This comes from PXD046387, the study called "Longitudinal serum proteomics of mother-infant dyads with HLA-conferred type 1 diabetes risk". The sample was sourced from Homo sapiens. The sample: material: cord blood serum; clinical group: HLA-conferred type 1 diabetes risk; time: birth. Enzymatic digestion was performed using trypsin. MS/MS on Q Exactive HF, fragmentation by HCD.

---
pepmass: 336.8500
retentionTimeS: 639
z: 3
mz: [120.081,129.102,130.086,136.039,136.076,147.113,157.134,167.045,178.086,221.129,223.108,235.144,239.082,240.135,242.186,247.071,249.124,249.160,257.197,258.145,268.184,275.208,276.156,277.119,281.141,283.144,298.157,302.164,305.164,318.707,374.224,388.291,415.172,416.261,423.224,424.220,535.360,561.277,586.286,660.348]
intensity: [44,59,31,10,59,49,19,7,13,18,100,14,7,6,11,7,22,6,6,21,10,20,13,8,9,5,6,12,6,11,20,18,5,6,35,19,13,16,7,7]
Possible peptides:
* NEETFLKK (0.99)
Chemical formula: C45H73N11O15
Calculated monoisotopic mass: 1007.5288 Da
Mass error: -0.6 ppm
Intensity explained: 37%
Bond coverage: 5 of 7
Protein match: Albumin (ALB, P02768)
Protein positions: 154-161
Taxon: Homo sapiens
Cleavage: one end was not made by the enzyme
Order not shown by the fragments: N1-E3
Peak identities: 120.081 imm. F; 129.102 y1-H2O; 130.086 y1-NH3; 147.113 y1; 257.197 y2-H2O; 268.184 y4 2+; 275.208 y2; 318.707 y5 2+; 374.224 y6-H2O 2+; 388.291 y3; 535.360 y4